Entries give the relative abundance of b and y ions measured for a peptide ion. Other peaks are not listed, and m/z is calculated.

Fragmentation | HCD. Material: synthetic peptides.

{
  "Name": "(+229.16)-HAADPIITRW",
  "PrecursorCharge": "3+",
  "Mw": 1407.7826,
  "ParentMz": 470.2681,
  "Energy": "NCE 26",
  "mass_to_charge": [184.118, 219.637, 255.155, 312.669, 361.198, 367.229, 393.237, 417.737, 438.266, 450.751, 462.246, 509.303, 575.330, 624.330, 688.414, 721.383, 785.467, 834.467, 900.494],
  "relInt": [0.030, 0.110, 0.100, 0.790, 0.300, 0.160, 0.330, 0.030, 0.140, 0.020, 0.220, 0.150, 0.990, 1.000, 0.290, 0.080, 0.580, 0.050, 0.060],
  "ann": ["b1++", "b2++", "b3++", "b4++", "y2", "b1", "y6++", "b6++", "b2", "y7++", "y3", "b3", "y4", "b4", "y5", "b5", "y6", "b6", "y7"]
}

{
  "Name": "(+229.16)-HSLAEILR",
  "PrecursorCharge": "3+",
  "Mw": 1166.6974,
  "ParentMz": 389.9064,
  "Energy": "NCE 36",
  "mass_to_charge": [175.119, 184.118, 227.634, 284.176, 288.203, 319.695, 367.229, 401.287, 454.261, 530.330, 567.345, 601.367, 638.382, 714.451, 767.425, 801.483],
  "relInt": [0.660, 0.410, 0.300, 0.050, 0.250, 0.030, 1.000, 0.460, 0.970, 0.460, 0.120, 0.850, 0.070, 0.070, 0.040, 0.030],
  "ann": ["y1", "b1++", "b2++", "b3++", "y2", "b4++", "b1", "y3", "b2", "y4", "b3", "y5", "b4", "y6", "b5", "y7"]
}

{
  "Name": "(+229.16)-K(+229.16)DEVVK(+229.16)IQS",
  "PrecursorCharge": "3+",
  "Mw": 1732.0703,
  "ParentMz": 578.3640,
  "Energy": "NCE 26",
  "mass_to_charge": [106.050, 234.108, 294.218, 351.731, 402.263, 416.252, 451.797, 465.787, 515.321, 693.950, 704.450, 750.492, 803.519, 902.587, 1031.630, 1146.657],
  "relInt": [0.031, 0.047, 0.062, 1.000, 0.047, 0.375, 0.094, 0.344, 0.234, 0.172, 0.187, 0.203, 0.203, 0.187, 0.516, 0.094],
  "ann": ["y1", "y2", "b1++", "b2++", "y5++", "b3++", "y6++", "b4++", "b5++", "b6++", "y4", "b7++", "y5", "y6", "y7", "y8"]
}

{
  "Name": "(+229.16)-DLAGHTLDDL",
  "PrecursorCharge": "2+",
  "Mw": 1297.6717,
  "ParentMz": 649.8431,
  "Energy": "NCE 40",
  "mass_to_charge": [132.102, 247.129, 345.197, 362.203, 412.727, 458.281, 469.269, 526.782, 529.318, 584.296, 586.340, 723.399, 824.446],
  "relInt": [0.020, 0.030, 0.160, 0.430, 0.320, 0.140, 0.020, 0.060, 0.250, 0.050, 1.000, 0.080, 0.010],
  "ann": ["y1", "y2", "b1", "b5++", "b6++", "b2", "b7++", "b8++", "b3", "b9++", "b4", "b5", "b6"]
}

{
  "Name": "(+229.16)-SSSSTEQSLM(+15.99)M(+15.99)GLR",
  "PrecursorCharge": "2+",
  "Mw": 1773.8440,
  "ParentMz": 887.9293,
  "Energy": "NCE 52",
  "mass_to_charge": [175.119, 288.203, 317.202, 345.224, 404.234, 491.266, 578.298, 679.346, 808.389, 936.447],
  "relInt": [1.000, 0.120, 0.390, 0.380, 0.340, 0.350, 0.370, 0.320, 0.390, 0.140],
  "ann": ["y1", "y2", "b1", "y3", "b2", "b3", "b4", "b5", "b6", "b7"]
}

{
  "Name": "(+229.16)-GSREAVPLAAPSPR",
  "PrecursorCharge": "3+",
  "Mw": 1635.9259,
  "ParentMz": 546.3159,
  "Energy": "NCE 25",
  "mass_to_charge": [175.119, 265.666, 272.172, 330.187, 365.706, 404.737, 415.240, 456.257, 463.766, 520.309, 527.294, 530.325, 555.827, 591.346, 598.331, 683.388, 711.415, 731.914, 808.468, 829.473, 907.536, 978.573],
  "relInt": [0.150, 0.170, 0.080, 0.170, 0.130, 0.700, 0.910, 0.410, 0.180, 0.390, 0.280, 0.160, 0.410, 1.000, 0.440, 0.870, 0.180, 0.090, 0.960, 0.280, 0.090, 0.130],
  "ann": ["y1", "b3++", "y2", "b4++", "b5++", "y8++", "b6++", "y4", "b7++", "b8++", "y5", "b3", "b9++", "b10++", "y6", "b12++", "y7", "b13++", "y8", "b6", "y9", "y10"]
}